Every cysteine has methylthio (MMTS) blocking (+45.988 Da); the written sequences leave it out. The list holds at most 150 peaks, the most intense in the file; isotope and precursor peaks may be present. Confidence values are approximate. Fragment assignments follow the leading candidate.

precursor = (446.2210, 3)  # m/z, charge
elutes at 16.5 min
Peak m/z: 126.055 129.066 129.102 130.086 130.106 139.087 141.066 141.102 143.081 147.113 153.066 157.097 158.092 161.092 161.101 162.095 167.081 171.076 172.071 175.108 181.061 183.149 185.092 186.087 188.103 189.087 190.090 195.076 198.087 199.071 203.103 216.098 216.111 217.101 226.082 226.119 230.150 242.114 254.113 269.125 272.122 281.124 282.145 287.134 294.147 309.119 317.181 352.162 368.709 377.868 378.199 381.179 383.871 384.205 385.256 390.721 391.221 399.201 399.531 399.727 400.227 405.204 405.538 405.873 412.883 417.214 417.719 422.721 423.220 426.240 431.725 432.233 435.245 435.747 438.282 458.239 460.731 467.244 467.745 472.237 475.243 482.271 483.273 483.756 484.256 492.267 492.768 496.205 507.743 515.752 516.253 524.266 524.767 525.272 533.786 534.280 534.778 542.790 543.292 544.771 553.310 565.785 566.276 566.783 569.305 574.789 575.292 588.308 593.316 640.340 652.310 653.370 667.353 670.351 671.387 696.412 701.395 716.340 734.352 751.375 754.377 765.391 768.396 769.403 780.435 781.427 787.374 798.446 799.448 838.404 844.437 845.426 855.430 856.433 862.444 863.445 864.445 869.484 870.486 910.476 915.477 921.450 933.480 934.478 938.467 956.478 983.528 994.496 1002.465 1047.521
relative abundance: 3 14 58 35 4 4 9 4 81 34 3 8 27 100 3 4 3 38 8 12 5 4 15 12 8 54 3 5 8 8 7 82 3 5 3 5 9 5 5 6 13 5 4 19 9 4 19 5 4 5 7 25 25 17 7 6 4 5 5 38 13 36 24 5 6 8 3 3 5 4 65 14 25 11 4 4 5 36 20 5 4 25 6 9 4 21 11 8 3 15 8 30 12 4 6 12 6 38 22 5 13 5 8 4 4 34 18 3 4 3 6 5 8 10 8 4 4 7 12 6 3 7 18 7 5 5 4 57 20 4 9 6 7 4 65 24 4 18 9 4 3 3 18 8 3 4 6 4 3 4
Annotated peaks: y1+ at 147.113 | y2+ at 294.147 | y3+ at 381.179 | y4+ at 496.205 | y5+ at 652.310 | y6+ at 765.391 | y7+ at 862.444 | y7++ at 431.725 | y8+ at 933.480 | y8++ at 467.244 | y9+ at 1047.521 | y9++ at 524.266 | y10++ at 574.789 | y11+++ at 417.214 | b2+ at 189.087 | b9+ at 956.478 | y1-H2O+ at 129.102 | y1-NH3+ at 130.086 | y2-CH4SO+ at 230.150 | y3-CH4SO+ at 317.181 | y5-CH4SO+ at 588.308 | y6-CH4SO+ at 701.395 | y7-CH4SO+ at 798.446 | y7-H2O+ at 844.437 | y7-CH4SO++ at 399.727 | y7-H2O++ at 422.721 | y8-CH4SO+ at 869.484 | y8-H2O+ at 915.477 | y8-CH4SO++ at 435.245 | y8-H2O++ at 458.239 | y9-CH4SO+ at 983.528 | y9-CH4SO++ at 492.267 | y9-NH3++ at 515.752 | y10-CH4SO++ at 542.790 | y10-H2O++ at 565.785 | y10-NH3++ at 566.276 | b2-H2O+ at 171.076 | b3-H2O+ at 272.122 | b9-H2O+ at 938.467 | a2+ at 161.092 | int(TNA-H2O) at 269.125 | int(TNA) at 287.134 | int(APIR) at 438.282 | int(PIRN(deam)) at 482.271 | int(PIRN(deam)S) at 569.305 | int(PIRN(deam)SM(ox)) at 716.340 | y1-H2O+ isotope at 130.106 | a2+ isotope at 162.095 | b2+ isotope at 190.090 | y7-CH4SO++ isotope at 400.227 | y8-CH4SO++ isotope at 435.747 | y8++ isotope at 467.745 | int(PIRN(deam)) isotope at 483.273 | y9-CH4SO++ isotope at 492.768 | y9-NH3++ isotope at 516.253 | y9++ isotope at 524.767 | y9++ 2nd isotope at 525.272 | y10-CH4SO++ isotope at 543.292 | y10-NH3++ isotope at 566.783 | y10++ isotope at 575.292 | y7-CH4SO+ isotope at 799.448 | y7+ isotope at 863.445 | y7+ 2nd isotope at 864.445 | y8-CH4SO+ isotope at 870.486 | y8+ isotope at 934.478
Peptide call: STTNAPIRN(deam)SM(ox)K 99%
Elemental formula: C53H93N17O21S; Intensity explained: 61%; Backbone bonds with an ion: 11 of 11; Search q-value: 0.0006; Precursor neutral mass: 1335.641 Da; Order not fixed by the main ion series: none

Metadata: The biological source of the sample is Marchantia polymorpha. Proteins were cut into peptides with trypsin. Instrument used: Orbitrap Exploris 480. Fragmentation used: HCD.